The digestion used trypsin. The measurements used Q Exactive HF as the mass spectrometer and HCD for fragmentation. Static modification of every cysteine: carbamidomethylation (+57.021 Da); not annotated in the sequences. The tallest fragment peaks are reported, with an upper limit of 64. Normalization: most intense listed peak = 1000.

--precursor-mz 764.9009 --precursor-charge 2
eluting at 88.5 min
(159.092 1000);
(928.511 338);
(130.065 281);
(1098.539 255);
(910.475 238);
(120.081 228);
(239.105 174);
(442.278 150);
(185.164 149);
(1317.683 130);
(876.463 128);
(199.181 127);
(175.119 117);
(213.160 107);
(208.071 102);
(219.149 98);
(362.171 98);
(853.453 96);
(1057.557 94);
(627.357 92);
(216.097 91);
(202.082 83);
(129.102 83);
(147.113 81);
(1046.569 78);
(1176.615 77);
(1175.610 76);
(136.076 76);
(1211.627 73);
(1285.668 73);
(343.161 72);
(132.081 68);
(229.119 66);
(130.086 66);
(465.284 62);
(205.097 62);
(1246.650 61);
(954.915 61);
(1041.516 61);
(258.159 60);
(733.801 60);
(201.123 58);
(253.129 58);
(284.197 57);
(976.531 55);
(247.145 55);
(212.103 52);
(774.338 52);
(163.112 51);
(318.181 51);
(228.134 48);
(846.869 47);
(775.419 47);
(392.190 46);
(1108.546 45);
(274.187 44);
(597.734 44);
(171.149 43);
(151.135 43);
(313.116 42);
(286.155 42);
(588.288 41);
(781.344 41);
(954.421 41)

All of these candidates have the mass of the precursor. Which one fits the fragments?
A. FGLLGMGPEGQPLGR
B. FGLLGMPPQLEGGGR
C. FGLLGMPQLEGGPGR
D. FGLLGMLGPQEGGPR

A, that is, FGLLGMGPEGQPLGR. b and y ions that find a matching peak: 10 for A, 7 for B, 7 for C and 7 for D.

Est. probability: 99%
Annotated peaks: {"y11": 1098.54, "y9": 910.48, "imm(F)": 120.08, "y4": 442.28, "y1": 175.12, "y8": 853.45, "y6": 627.36, "y12": 1211.63, "b2": 205.10, "y10": 1041.52, "int(GLL)": 284.20, "b3": 318.18}